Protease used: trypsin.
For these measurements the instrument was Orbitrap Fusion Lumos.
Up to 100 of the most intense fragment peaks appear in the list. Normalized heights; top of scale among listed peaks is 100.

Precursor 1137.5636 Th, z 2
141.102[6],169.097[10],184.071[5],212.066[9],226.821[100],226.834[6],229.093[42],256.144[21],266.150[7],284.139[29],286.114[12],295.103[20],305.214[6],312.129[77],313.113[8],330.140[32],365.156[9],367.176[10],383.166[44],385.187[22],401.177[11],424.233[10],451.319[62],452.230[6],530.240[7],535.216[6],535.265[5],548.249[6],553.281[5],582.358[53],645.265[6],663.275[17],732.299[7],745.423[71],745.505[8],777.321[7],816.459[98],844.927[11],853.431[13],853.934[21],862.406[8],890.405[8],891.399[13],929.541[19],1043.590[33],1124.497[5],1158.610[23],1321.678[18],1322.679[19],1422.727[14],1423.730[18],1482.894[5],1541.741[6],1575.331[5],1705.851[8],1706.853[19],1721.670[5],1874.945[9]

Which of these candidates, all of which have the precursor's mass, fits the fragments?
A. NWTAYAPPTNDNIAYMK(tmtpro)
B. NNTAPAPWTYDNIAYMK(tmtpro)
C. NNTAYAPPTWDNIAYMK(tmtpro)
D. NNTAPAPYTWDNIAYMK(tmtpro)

Final answer: B, NNTAPAPWTYDNIAYMK(tmtpro). Number of matched b and y ions: 7 for A, 14 for B, 10 for C and 12 for D.

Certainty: 0.99
Ions assigned:
141.102	AP-CO internal
169.097	AP internal
212.066	b2-NH3
229.093	b2
256.144	PW-CO internal
266.150	PAP internal
284.139	PW internal
305.214	intact tag
312.129	b3-H2O
313.113	b3-NH3
330.140	b3
367.176	PWT-H2O internal
383.166	b4-H2O
385.187	PWT internal
401.177	b4
451.319	y1
452.230	PAPW internal
548.249	PWTY internal
582.358	y2
663.275	PWTYD internal
745.423	y3
777.321	PWTYDN internal
816.459	y4
853.431	y11++
853.934	y11++ M+1
929.541	y5
1043.590	y6
1158.610	y7
1321.678	y8
1322.679	y8 M+1
1422.727	y9
1423.730	y9 M+1
1705.851	y11